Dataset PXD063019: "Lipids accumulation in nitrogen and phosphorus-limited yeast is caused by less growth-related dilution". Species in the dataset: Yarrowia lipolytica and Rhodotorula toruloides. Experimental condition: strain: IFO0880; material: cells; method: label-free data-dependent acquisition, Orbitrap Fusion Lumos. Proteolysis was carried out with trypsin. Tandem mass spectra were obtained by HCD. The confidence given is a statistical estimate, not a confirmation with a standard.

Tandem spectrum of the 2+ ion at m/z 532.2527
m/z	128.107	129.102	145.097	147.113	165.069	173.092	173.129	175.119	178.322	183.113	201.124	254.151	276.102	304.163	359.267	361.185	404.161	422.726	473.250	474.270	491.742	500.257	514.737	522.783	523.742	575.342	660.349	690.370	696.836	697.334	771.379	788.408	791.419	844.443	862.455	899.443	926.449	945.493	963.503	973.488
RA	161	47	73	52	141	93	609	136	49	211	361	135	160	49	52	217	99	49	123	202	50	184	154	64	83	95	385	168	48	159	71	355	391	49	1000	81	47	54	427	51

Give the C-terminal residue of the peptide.
R, that is, arginine.

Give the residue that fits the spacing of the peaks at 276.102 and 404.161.
The difference is 128.059, which corresponds to glutamine (Q), residue mass 128.059.

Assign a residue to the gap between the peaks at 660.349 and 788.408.
They sit 128.059 apart, and that matches glutamine (Q) (residue mass 128.059).

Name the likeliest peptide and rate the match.
M[+15.9949]QQWLADR
Posterior probability: 0.99
Alternatives: none close

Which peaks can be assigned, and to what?
175.119 -> y1, 361.185 -> y3, 474.270 -> y4, 660.349 -> y5, 788.408 -> y6, 276.102 -> b2, 404.161 -> b3, 771.379 -> y6-NH3, 899.443 -> y7-NH3, 500.257 -> prec-CH4SO^2, 523.742 -> prec-NH3^2
Another precursor seems to contribute: VTATDTDVLK (2+), giving 147.113 -> y1, 201.124 -> b2, 359.267 -> y3, 575.342 -> y5, 690.370 -> y6, 791.419 -> y7, 862.455 -> y8, 963.503 -> y9